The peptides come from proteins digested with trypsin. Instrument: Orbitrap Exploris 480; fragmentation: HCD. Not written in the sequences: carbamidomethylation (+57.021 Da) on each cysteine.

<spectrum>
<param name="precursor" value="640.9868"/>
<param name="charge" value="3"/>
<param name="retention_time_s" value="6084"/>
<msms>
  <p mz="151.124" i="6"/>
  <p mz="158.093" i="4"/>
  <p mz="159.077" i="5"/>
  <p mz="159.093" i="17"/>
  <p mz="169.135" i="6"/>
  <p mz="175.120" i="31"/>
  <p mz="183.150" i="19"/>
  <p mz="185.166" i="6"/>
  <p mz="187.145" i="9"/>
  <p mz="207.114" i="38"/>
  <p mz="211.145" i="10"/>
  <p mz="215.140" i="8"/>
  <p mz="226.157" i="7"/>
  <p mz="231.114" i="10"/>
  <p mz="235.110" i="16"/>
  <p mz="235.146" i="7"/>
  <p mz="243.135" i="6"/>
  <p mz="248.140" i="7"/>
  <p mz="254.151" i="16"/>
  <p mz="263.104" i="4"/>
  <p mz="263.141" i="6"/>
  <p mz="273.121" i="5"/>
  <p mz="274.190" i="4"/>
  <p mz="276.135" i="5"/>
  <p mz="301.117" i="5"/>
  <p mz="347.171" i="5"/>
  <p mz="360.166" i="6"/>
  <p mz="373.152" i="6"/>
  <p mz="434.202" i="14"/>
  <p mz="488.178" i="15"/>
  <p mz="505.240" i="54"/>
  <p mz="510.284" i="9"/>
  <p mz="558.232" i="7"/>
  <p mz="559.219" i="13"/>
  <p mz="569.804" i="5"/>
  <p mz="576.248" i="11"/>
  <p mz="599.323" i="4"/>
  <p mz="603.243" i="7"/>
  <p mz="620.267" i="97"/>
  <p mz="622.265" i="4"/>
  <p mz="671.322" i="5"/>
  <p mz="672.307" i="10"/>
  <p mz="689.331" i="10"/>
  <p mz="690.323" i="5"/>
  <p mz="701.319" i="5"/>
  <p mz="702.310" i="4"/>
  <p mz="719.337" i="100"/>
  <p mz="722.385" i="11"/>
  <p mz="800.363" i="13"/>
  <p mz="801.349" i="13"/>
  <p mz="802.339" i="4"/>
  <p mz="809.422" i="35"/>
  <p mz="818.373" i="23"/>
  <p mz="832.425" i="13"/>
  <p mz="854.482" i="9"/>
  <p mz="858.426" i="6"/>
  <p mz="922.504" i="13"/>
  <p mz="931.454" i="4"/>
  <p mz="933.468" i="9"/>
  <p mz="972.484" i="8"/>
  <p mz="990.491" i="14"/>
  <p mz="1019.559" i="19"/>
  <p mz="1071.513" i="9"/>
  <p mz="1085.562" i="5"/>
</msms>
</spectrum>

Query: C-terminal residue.
Residue: arginine (R).

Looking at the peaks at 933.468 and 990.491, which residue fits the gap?
The match is glycine (G): gap 57.023, residue mass 57.021.

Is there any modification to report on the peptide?
Yes, the peptide bears deamidation on N13.

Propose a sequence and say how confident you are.
* QFNDALELGTIVN(deam)ASGDR (prob. 99%)

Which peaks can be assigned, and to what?
| m/z | ion |
|---|---|
| 158.093 | y(1)-NH3 |
| 159.077 | internal GT |
| 175.120 | y(1) |
| 187.145 | internal TI-CO |
| 215.140 | internal TI |
| 243.135 | internal LE |
| 248.140 | a(2) |
| 273.121 | y(2)-NH3 |
| 276.135 | b(2) |
| 301.117 | internal NDA |
| 347.171 | y(3) |
| 373.152 | b(3)-NH3 |
| 434.202 | y(4) |
| 488.178 | b(4)-NH3 |
| 505.240 | y(5) |
| 558.232 | b(5)-H2O |
| 559.219 | b(5)-NH3 |
| 576.248 | b(5) |
| 603.243 | y(6)-NH3 |
| 620.267 | y(6) |
| 671.322 | b(6)-H2O |
| 672.307 | b(6)-NH3 |
| 689.331 | b(6) |
| 701.319 | y(7)-H2O |
| 702.310 | y(7)-NH3 |
| 719.337 | y(7) |
| 800.363 | b(7)-H2O |
| 801.349 | b(7)-NH3 |
| 818.373 | b(7) |
| 832.425 | y(8) |
| 931.454 | b(8) |
| 933.468 | y(9) |
| 972.484 | y(10)-H2O |
| 990.491 | y(10) |
| 1071.513 | b(10)-H2O |
| 1085.562 | y(11)-H2O |

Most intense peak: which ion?
m/z 719.337 is assigned as y(7), that is, the last 7 residues (VNASGDR), charge 1+.

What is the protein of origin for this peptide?
Low molecular mass lipoprotein PBMHPC-23 (P09338), residues 224 to 241; the same sequence is also encoded elsewhere (other genes: 2).

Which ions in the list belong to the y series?
y1, y3, y4, y5, y6, y7, y8, y9 and y10.